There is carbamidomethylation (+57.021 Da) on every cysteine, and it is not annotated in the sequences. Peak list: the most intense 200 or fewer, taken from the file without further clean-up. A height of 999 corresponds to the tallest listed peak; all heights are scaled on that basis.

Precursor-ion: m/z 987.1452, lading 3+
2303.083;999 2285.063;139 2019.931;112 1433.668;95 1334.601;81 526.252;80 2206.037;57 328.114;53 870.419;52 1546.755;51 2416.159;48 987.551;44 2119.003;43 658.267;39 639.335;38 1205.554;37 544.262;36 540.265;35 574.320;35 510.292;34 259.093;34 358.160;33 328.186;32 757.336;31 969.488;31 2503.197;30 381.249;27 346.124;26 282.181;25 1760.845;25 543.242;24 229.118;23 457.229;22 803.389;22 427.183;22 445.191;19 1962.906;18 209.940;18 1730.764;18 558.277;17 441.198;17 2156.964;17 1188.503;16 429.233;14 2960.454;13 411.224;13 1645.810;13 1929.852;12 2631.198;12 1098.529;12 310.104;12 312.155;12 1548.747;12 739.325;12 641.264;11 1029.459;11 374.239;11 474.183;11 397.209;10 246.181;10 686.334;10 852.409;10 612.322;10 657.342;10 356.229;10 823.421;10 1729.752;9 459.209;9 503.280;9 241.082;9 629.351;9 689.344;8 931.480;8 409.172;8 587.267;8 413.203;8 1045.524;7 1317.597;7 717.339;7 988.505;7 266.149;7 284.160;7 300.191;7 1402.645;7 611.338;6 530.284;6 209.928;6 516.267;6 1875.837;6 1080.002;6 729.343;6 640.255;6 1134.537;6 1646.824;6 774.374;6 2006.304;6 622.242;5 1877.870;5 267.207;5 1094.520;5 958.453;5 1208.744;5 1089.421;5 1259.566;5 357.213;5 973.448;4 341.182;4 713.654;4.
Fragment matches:
m/z 2303.083: y21
m/z 2285.063: y21-H2O
m/z 2019.931: y18
m/z 1433.668: y12
m/z 1334.601: y11
m/z 526.252: b5-H2O
m/z 2206.037: y20
m/z 328.114: int EES-H2O
m/z 1546.755: y13
m/z 2416.159: y22
m/z 2119.003: y19
m/z 639.335: b6-H2O
m/z 1205.554: y10
m/z 544.262: b5
m/z 574.320: y5
m/z 259.093: int EE
m/z 358.160: int VEE
m/z 328.186: b3
m/z 2503.197: y23
m/z 346.124: int EES
m/z 1760.845: y15
m/z 543.242: int PSVGSD
m/z 229.118: int VE
m/z 457.229: b4
m/z 803.389: y7
m/z 445.191: int VEES
m/z 1962.906: y17
m/z 429.233: a4
m/z 1645.810: y14
m/z 374.239: y3
m/z 246.181: y2
m/z 657.342: b6
m/z 356.229: y3-H2O
m/z 823.421: y14^2
m/z 459.209: int EESI
m/z 503.280: y4
m/z 241.082: int EE-H2O
m/z 629.351: a6
m/z 689.344: y6
m/z 931.480: y8
m/z 1045.524: y9
m/z 717.339: y12^2
m/z 266.149: int PSV-H2O
m/z 284.160: int PSV
m/z 300.191: a3
m/z 516.267: a5
m/z 1646.824: y14 M+1
m/z 1094.520: y20-H2O^2
m/z 357.213: y3-NH3
m/z 973.448: y17-NH3^2
m/z 341.182: int PSVG
Assignment: VVEESIPSVGSDDVIVECNKNDAEQVK
Chance of being right: 99%
Modifications: only the fixed ones
Error: +0.3 ppm
Bond coverage: 22 of 26
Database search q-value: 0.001
Observed mass: 2958.414 Da
Order taken from the database: V1-E3, S11-D12, V26-K27

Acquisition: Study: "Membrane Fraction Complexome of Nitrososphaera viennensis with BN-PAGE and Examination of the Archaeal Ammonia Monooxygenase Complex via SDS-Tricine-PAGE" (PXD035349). This one is from Nitrososphaera viennensis EN76. Experimental condition: strain: EN76; material: membrane fraction; medium: freshwater medium with ammonium chloride and pyruvate; setting: continuous bioreactor culture; extract: n-dodecyl-beta-D-maltoside solubilised membrane proteins, gel bands. Proteolysis: trypsin. The peptides were measured on Q Exactive HF. The software merged each recognised isotope cluster into one peak at charge 1.